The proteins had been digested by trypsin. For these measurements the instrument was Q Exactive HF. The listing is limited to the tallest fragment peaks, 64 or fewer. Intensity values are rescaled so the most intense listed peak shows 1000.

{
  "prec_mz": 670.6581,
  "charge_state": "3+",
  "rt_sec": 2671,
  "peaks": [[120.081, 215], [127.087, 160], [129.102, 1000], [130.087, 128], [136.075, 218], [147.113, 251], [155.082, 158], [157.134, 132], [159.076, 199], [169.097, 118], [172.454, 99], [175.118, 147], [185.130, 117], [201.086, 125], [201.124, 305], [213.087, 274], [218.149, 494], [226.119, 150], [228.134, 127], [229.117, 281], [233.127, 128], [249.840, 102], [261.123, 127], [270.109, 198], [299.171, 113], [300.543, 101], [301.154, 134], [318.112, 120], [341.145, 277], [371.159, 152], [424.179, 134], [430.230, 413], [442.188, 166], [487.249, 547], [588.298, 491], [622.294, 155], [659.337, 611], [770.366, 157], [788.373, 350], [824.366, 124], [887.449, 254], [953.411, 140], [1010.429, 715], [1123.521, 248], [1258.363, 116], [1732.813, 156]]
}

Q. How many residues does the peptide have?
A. A total of 21 residues.

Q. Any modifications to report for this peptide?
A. No, none.

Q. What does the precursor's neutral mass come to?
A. It is 2008.952 Da, since (m/z − 1.00728) × 3 gives that value.

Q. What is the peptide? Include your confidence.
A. ADMALGHEGAGIVEATGPDAK (high)

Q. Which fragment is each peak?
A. 127.087 -> GP-CO internal | 129.102 -> y_1-H2O | 130.087 -> y_1-NH3 | 147.113 -> y_1 | 155.082 -> GP internal | 157.134 -> AL-CO internal | 159.076 -> a_2 | 185.130 -> AL internal | 201.086 -> EA internal | 201.124 -> y_2-NH3 | 213.087 -> PD internal | 218.149 -> y_2 | 229.117 -> VE internal | 270.109 -> GPD internal | 299.171 -> GAGI internal | 318.112 -> b_3 | 341.145 -> GPDA internal | 371.159 -> TGPD internal | 430.230 -> y_4 | 487.249 -> y_5 | 588.298 -> y_6 | 659.337 -> y_7 | 770.366 -> y_8-H2O | 788.373 -> y_8 | 887.449 -> y_9 | 953.411 -> b_10 | 1010.429 -> b_11 | 1123.521 -> b_12

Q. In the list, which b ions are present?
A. b3, b10, b11 and b12.